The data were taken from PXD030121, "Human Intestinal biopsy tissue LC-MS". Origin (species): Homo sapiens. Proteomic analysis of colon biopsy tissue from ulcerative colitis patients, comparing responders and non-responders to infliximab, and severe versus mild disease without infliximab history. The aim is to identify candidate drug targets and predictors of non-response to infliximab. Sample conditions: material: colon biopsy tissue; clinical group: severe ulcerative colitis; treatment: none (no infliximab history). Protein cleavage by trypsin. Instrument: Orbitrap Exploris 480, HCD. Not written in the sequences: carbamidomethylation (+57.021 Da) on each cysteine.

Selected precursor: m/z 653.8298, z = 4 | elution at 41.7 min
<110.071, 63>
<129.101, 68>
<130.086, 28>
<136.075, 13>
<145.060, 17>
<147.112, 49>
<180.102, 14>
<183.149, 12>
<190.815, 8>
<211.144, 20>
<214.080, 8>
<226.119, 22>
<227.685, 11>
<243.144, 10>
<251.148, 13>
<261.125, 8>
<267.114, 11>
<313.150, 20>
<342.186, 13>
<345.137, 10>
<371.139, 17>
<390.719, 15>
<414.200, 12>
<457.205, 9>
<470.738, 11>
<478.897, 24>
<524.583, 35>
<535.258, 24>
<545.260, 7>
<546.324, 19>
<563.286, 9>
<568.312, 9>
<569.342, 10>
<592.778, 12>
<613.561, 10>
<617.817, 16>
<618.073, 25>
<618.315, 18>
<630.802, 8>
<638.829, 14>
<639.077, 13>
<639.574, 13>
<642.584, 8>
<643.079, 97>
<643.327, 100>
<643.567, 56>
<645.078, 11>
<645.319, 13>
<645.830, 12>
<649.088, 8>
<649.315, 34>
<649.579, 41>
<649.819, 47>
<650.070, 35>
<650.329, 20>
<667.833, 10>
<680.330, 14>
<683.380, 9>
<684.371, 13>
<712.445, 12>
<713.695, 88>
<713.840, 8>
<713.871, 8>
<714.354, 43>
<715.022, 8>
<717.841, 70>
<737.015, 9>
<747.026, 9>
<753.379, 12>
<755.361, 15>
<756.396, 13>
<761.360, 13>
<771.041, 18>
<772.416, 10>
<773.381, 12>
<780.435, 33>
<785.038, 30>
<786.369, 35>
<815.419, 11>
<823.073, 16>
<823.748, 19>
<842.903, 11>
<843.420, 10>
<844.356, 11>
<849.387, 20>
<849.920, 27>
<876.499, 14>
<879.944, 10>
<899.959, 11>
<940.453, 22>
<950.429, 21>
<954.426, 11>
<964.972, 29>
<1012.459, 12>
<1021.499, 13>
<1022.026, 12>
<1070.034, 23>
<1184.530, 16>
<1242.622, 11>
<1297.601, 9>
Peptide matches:
- TSNK[Carbamyl]PLMIIHHLDECPHSQALK, 55%
- [Carbamyl]-TSNKPLMIIHHLDECPHSQALK, 30%
Same sequence; the site is what is uncertain.
Source protein: Anterior gradient protein 2 homolog (AGR2, O95994)
Taxon: Homo sapiens
Neutral mass: 2611.290 Da
Matched peaks for the first candidate: 110.071 (H immonium); 129.101 (y1-H2O); 130.086 (y1-NH3); 147.112 (y1); 342.186 (int PLM); 390.719 (y7(2+)); 457.205 (b4-NH3); 470.738 (y8(2+)); 478.897 (y12(3+)); 524.583 (y13(3+)); 535.258 (y9(2+)); 546.324 (y5); 592.778 (y10(2+)); 649.315 (y11(2+)); 649.579 (prec-NH3(4+)); 649.819 (y11(2+)+i); 683.380 (y6); 684.371 (b6); 713.695 (y18(3+)); 717.841 (y12(2+)); 761.360 (b19(3+)); 772.416 (b13(2+)); 780.435 (y7); 785.038 (b20(3+)); 786.369 (y13(2+)); 815.419 (b7); 842.903 (y14(2+)); 940.453 (y8); 964.972 (y16(2+)); 1021.499 (y17(2+)); 1070.034 (y18(2+)); 1184.530 (y10); 1297.601 (y11)